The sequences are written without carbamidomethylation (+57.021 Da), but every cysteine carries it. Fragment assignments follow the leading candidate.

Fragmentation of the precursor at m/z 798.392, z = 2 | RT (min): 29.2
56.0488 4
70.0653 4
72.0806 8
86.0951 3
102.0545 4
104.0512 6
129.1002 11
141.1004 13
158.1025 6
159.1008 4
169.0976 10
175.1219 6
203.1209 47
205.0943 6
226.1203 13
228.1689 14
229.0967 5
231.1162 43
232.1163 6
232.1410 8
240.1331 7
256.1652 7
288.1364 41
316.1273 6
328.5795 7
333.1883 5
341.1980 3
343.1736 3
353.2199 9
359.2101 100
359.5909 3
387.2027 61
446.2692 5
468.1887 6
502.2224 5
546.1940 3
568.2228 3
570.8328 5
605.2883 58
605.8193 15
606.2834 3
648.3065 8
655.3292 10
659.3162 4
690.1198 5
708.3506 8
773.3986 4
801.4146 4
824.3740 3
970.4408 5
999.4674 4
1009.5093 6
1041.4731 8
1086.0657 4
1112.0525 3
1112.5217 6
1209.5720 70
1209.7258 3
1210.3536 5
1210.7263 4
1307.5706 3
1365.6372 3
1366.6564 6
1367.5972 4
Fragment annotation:
m/z 175.1219: y1
m/z 232.1410: y2
m/z 333.1883: y3
m/z 446.2692: y4
m/z 708.3506: y6
m/z 970.4408: y8
m/z 1041.4731: y9
m/z 1112.5217: y10
m/z 1209.5720: y11
m/z 605.2883: y11 2+
m/z 231.1162: b2
m/z 288.1364: b3
m/z 387.2027: b4
m/z 773.3986: b8
m/z 203.1209: a2
m/z 359.2101: a4
m/z 141.1004: internal-PA-CO
m/z 169.0976: internal-PA
m/z 240.1331: internal-PAA
m/z 256.1652: internal-VGV
m/z 353.2199: internal-VGVP
m/z 70.0653: immonium P
m/z 72.0806: immonium V
m/z 86.0951: immonium L/I
m/z 104.0512: immonium M
Hits:
1. MVGVPAAFDMMLTGR [very high]
Theoretical neutral mass: 1594.7670 Da
Intensity explained: 72%
Backbone bonds with an ion: 12 of 14
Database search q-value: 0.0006
From protein: Trifunctional enzyme subunit alpha, mitochondrial (HADHA, F6TVY8)
Location: 190-204
Neutral mass: 1594.769 Da

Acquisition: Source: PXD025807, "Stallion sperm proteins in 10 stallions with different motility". Organism(s): Equus caballus. Recorded for this sample: material: spermatozoa; method: reversed-phase UHPLC, positive ESI, Q-TOF, auto MS/MS, label-free. The proteins were cleaved with trypsin. The spectra were recorded with CID fragmentation.